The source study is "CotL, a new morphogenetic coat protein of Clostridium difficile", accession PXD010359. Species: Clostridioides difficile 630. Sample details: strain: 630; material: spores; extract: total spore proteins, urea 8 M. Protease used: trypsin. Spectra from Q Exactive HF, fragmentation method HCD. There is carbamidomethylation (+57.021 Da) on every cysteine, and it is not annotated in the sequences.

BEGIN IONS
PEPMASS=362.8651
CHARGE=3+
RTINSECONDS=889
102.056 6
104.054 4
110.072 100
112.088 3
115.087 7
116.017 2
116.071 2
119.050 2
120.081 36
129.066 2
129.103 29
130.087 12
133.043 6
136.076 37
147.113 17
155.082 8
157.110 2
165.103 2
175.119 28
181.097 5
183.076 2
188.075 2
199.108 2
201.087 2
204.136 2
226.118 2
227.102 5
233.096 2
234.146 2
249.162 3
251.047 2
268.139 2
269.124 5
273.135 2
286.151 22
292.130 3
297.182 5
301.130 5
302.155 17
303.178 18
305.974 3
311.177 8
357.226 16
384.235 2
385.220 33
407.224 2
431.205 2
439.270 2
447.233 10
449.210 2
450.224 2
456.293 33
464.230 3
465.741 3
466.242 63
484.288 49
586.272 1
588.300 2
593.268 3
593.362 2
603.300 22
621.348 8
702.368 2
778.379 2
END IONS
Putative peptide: REVVHYQR - 0.99
PTMs: none | Formula: C47H75N17O13 | Calculated mass: 1085.5730 Da | Precursor error: +0.4 ppm | Explained intensity: 72% | Backbone bonds with an ion: 7 of 7 | Protein's organism: Clostridioides difficile | Neutral mass: 1085.573 Da | Residues whose order the peaks leave open: none
Ions assigned: 110.07 imm H | 466.24 y3 | 484.29 b4 | 136.08 imm Y | 456.29 a4 | 385.22 b3 | 175.12 y1 | 603.30 y4 | 286.15 b2 | 303.18 y2 | 302.16 y4^2 | 357.23 a3 | 311.18 b5^2 | 621.35 b5 | 102.06 imm E | 269.12 b2-17 | 301.13 int(HY) | 112.09 imm R-17 | 465.74 y7^2 | 292.13 int(YQ) | 268.14 b2-18 | 702.37 y5 | 157.11 y1-18 | 449.21 y3-17 | 273.14 int(HY-28) | 586.27 y4-17